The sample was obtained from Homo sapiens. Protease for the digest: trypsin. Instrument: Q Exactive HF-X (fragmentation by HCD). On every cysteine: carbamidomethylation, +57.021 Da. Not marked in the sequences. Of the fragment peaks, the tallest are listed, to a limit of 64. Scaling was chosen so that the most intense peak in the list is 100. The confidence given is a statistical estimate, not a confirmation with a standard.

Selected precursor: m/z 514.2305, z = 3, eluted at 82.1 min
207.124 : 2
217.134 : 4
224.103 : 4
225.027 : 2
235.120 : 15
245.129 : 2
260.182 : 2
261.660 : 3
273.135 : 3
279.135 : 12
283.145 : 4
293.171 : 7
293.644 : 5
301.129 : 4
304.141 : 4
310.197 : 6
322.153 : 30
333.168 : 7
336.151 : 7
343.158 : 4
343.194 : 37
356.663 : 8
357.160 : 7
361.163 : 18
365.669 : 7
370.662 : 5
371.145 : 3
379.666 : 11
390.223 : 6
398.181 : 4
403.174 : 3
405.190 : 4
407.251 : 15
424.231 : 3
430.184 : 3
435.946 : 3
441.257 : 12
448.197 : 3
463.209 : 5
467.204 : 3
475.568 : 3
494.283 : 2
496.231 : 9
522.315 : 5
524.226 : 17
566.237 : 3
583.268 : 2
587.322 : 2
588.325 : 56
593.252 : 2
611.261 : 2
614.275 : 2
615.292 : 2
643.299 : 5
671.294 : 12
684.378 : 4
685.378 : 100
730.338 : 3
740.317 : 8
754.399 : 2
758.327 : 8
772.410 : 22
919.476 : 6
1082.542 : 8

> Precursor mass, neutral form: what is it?
From (m/z − 1.00728) × 3 we get 1539.670 Da.

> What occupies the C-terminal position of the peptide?
Y (tyrosine).

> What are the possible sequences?
#1 GS[Phospho]PHYFSPFR[Label:13C(6)]PY: 99%

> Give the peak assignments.
279.135 y2, 441.257 y3, 588.325 y4, 685.378 y5, 343.194 y5++, 772.410 y6, 919.476 y7, 1082.542 y8, 225.027 b2, 424.231 y3-NH3, 754.399 y6-H2O, 224.103 b3-H3PO4, 361.163 b4-H3PO4, 524.226 b5-H3PO4, 671.294 b6-H3PO4, 336.151 b6-H3PO4++, 758.327 b7-H3PO4, 379.666 b7-H3PO4++, 207.124 int PH-CO, 217.134 int PF-CO, 235.120 int PH, 245.129 int PF, 260.182 int R[Label:13C(6)]P, 273.135 int HY-CO, 301.129 int HY, 310.197 int FR[Label:13C(6)], 398.181 int PHY, 407.251 int PFR[Label:13C(6)], 448.197 int HYF, 494.283 int SPFR[Label:13C(6)]

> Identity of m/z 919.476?
It is y7 at m/z 919.476: the last 7 residues (FSPFRPY), charge 1+.

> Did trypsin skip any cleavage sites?
No.